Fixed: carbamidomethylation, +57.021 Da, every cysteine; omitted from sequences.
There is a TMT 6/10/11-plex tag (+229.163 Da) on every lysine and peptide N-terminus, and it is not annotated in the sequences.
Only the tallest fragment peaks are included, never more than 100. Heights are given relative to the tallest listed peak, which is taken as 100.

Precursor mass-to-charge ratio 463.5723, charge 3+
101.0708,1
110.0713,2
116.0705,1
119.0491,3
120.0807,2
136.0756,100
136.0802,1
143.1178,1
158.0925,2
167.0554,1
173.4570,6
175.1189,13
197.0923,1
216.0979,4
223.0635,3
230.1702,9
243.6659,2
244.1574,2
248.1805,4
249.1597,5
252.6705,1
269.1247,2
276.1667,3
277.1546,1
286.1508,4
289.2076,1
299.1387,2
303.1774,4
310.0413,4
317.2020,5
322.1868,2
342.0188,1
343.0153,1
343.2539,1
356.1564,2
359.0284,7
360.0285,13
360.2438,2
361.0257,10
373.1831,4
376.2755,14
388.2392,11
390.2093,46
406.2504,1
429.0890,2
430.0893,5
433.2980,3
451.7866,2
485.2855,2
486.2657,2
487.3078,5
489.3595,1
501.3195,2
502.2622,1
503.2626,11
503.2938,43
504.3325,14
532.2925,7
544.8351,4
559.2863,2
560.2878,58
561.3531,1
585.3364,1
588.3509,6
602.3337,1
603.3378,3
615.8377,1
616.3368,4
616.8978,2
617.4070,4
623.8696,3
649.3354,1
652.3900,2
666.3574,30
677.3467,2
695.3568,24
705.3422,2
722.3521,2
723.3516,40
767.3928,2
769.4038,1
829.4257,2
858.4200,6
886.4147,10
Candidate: SAN[+0.9840]GYYLSQR
Confidence in the match: 99%
Alternatives: none
Mods: deamidation on N3
Calculated mass: 1387.6935 Da
Share of listed intensity explained: 72%
Bond coverage: 9 of 9
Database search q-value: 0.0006
From protein: Fascin-3 (FSCN3, Q9NQT6)
Observed mass: 1387.695 Da
Residues whose order the peaks leave open: none
Peak identities:
101.0708  immonium Q
136.0756  immonium Y
158.0925  y(1)-NH3
175.1189  y(1)
216.0979  SQ internal
230.1702  cleaved tag
249.1597  YL-CO internal
277.1546  YL internal
286.1508  y(2)-NH3
289.2076  a(1)
303.1774  y(2)
317.2020  b(1)
360.2438  a(2)
373.1831  y(3)-NH3
388.2392  b(2)
390.2093  y(3)
485.2855  y(4)-H2O
486.2657  y(4)-NH3
503.2626  b(3)
503.2938  y(4)
532.2925  a(4)
560.2878  b(4)
649.3354  y(5)-NH3
666.3574  y(5)
695.3568  a(5)
705.3422  b(5)-H2O
723.3516  b(5)
829.4257  y(6)
858.4200  a(6)
886.4147  b(6)

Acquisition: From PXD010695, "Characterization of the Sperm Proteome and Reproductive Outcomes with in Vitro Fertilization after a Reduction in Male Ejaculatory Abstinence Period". Sample origin: Homo sapiens. The sample: material: sperm from semen; clinical group: normal. Proteins were cut into peptides with trypsin. Setup: Orbitrap Fusion, HCD.